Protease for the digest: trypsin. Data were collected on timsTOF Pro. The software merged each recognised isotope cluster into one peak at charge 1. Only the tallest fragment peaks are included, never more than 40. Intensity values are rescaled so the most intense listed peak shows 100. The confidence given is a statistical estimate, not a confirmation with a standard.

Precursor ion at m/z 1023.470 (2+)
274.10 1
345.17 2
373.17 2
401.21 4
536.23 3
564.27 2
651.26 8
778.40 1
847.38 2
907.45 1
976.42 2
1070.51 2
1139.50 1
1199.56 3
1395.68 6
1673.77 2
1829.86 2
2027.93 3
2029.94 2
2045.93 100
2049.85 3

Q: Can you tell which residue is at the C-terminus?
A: Arginine [R].

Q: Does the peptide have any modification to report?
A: Yes, namely hydroxyisobutyrylation on K12.

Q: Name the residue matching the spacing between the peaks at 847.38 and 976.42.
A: The difference is 129.04, which corresponds to glutamate (E), residue mass 129.04.

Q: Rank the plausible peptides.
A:
* TDGVYDPVEYEK(hib)YPER, 0.90

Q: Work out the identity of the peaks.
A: 274.10 (b3), 345.17 (a4), 373.17 (b4), 401.21 (y3), 536.23 (b5), 564.27 (y4), 651.26 (b6), 778.40 (y5), 847.38 (b8), 907.45 (y6), 976.42 (b9), 1070.51 (y7), 1139.50 (b10), 1199.56 (y8), 1395.68 (y10), 1673.77 (y12), 1829.86 (y14), 2045.93 (precursor)

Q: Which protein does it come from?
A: Alpha-aminoadipic semialdehyde synthase, mitochondrial (Aass, Q99K67), residues 275 to 290.

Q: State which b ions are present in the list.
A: b3, b4, b5, b6, b8, b9 and b10.

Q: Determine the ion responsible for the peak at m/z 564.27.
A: What appears at m/z 564.27 is y4, namely the last 4 residues (YPER), charge 1+.

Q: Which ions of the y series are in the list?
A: y3, y4, y5, y6, y7, y8, y10, y12 and y14.